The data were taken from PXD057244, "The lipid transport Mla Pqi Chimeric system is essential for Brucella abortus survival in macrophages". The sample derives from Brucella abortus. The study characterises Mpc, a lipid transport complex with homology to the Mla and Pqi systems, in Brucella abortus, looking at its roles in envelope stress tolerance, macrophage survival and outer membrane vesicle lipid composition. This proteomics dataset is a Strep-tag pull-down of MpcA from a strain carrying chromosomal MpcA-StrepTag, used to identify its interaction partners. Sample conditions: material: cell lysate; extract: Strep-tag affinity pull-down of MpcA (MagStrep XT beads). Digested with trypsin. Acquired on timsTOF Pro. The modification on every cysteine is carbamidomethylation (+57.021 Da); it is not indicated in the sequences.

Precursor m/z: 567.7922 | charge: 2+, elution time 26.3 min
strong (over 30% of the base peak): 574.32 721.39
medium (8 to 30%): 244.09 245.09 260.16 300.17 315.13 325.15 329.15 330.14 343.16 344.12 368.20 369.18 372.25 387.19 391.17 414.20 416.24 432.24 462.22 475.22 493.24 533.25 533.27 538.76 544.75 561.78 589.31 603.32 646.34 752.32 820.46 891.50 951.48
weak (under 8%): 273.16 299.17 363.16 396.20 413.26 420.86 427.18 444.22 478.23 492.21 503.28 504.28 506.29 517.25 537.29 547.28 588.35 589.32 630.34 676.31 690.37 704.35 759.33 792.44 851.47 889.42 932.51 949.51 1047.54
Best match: ADGAVFAADAVK (secure, 99%)
Modifications: none | Bonds covered: 7 of 11 | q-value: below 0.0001 | Source protein: UDP-N-acetylmuramoyl-L-alanyl-D-glutamate--2,6-diaminopimelate ligase (murE, Q57C73) | Organism: Brucella abortus | Neutral mass: 1133.570 Da | Stretches of unproven order: A1-G3, D9-A10, V11-K12
Peak identities: 244.09 [b3]; 315.13 [b4]; 329.15 [internal AADA]; 343.16 [internal DGAV]; 414.20 [b5]; 432.24 [y4]; 503.28 [y5]; 574.32 [y6]; 721.39 [y7]; 820.46 [y8]; 889.42 [b10]; 891.50 [y9]